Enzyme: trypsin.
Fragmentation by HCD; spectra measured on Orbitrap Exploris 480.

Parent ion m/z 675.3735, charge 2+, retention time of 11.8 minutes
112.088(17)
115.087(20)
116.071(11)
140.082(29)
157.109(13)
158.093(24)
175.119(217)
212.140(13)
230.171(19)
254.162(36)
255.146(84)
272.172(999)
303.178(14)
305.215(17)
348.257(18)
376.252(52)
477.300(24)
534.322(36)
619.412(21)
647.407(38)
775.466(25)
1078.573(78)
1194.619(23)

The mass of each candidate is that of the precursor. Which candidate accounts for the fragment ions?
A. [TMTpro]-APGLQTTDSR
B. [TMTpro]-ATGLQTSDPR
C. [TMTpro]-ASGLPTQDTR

[TMTpro]-ATGLQTSDPR, listed as B.

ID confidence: 99%
Fragment ions: 112.088 (R-NH3 immonium), 157.109 (y1-H2O), 158.093 (y1-NH3), 175.119 (y1), 254.162 (y2-H2O), 255.146 (y2-NH3), 272.172 (y2), 305.215 (cleaved tag), 348.257 (a1), 376.252 (b1), 477.300 (b2), 534.322 (b3), 619.412 (a4), 647.407 (b4), 775.466 (b5), 1078.573 (b8)